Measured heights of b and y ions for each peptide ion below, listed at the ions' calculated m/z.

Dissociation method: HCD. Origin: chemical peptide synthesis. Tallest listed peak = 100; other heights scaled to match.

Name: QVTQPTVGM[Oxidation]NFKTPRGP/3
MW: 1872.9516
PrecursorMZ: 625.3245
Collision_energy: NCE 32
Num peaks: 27
116.071 1 y1
173.092 1 y2
228.134 13 b2
328.198 3 y6^2+
329.182 11 b3
401.732 1 y7^2+
426.246 20 y4
457.241 1 b4
458.754 2 y8^2+
527.294 18 y5
532.271 2 y9^2+
560.782 13 y10^2+
610.316 12 y11^2+
655.389 10 y6
660.840 11 y12^2+
709.366 100 y13^2+
773.390 2 b14^2+
773.396 2 y14^2+
802.457 5 y7
823.920 16 y15^2+
873.454 1 y16^2+
916.500 6 y8
1063.535 1 y9
1120.557 7 y10
1219.625 2 y11
1320.673 1 y12
1417.726 3 y13

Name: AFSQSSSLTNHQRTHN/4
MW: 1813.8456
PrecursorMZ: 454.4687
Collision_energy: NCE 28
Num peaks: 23
133.061 5 y1
219.113 26 b2
219.114 26 y5^3+
270.120 3 y2
306.145 5 b3
371.167 4 y3
432.213 6 y11^3+
434.203 3 b4
453.718 18 y7^2+
461.224 3 y12^3+
482.236 4 b13^3+
503.910 4 y13^3+
504.242 55 y8^2+
521.235 10 b5
560.784 34 y9^2+
604.300 45 y10^2+
647.816 33 y11^2+
655.327 13 y5
691.332 100 y12^2+
755.361 6 y13^2+
792.386 10 y6
798.877 5 y14^2+
906.429 4 y7

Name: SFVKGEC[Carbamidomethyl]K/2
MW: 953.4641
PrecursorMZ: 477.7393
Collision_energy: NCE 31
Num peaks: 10
147.113 15 y1
235.108 92 b2
307.143 60 y2
311.155 11 y5^2+
360.689 26 y6^2+
434.223 19 y7^2+
493.208 99 y4
621.302 100 y5
648.335 10 b6
720.371 93 y6

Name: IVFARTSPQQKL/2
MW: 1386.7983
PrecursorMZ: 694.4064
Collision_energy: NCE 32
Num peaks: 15
132.102 15 y1
213.160 45 b2
260.197 42 y2
360.228 10 b3
564.812 11 b10^2+
587.366 10 b5
588.330 19 y10^2+
613.367 16 y5
628.859 8 b11^2+
637.864 36 y11^2+
775.446 44 b7
1000.557 84 b9
1128.616 100 b10
1175.653 48 y10
1274.722 9 y11

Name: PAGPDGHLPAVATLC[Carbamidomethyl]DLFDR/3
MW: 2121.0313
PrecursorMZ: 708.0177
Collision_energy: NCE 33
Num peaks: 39
169.097 57 b2
175.119 37 y1
226.119 15 b3
290.146 8 y2
316.643 39 b7^2+
373.185 31 b8^2+
413.182 5 y6^2+
421.711 17 b9^2+
437.214 16 y3
438.198 9 b5
457.230 91 b10^2+
469.724 7 y7^2+
495.220 4 b6
506.764 30 b11^2+
520.247 10 y8^2+
542.283 26 b12^2+
550.298 36 y4
592.807 11 b13^2+
605.300 3 y10^2+
632.279 57 b7
665.325 30 y5
689.345 15 y12^2+
745.363 74 b8
825.356 100 y6
842.927 4 y15^2+
843.419 2 b17^2+
913.453 28 b10
938.440 42 y7
977.478 9 y18^2+
1012.521 12 b11
1012.997 6 y19^2+
1039.488 54 y8
1083.558 11 b12
1110.525 52 y9
1184.606 6 b13
1209.593 18 y10
1280.630 9 y11
1377.683 46 y12
1490.767 4 y13

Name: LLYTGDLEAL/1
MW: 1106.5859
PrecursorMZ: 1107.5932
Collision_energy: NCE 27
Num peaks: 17
132.102 1 y1
203.139 2 y2
227.175 17 b2
332.182 4 y3
390.239 21 b3
445.266 6 y4
491.286 23 b4
548.308 9 b5
560.293 2 y5
617.314 20 y6
663.335 96 b6
718.362 42 y7
776.419 66 b7
881.425 47 y8
905.461 100 b8
976.499 82 b9
994.509 4 y9

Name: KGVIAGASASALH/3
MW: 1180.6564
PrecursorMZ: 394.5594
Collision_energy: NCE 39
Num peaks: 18
156.077 100 y1
186.124 3 b2
214.119 1 y4^2+
235.160 1 b5^2+
249.637 1 y5^2+
263.671 1 b6^2+
269.161 20 y2
285.192 9 b3
340.198 6 y3
342.706 1 b8^2+
398.276 17 b4
427.230 14 y4
469.313 5 b5
498.267 4 y5
526.335 12 b6
585.299 2 y6
597.372 4 b7
684.404 1 b8

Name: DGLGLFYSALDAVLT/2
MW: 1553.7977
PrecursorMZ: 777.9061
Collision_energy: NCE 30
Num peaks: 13
120.066 23 y1
233.150 100 y2
286.140 21 b3
343.161 37 b4
456.245 36 b5
603.314 21 b6
766.377 26 b7
853.409 10 b8
924.446 22 b9
1037.530 16 b10
1152.557 36 b11
1223.594 41 b12
1322.663 10 b13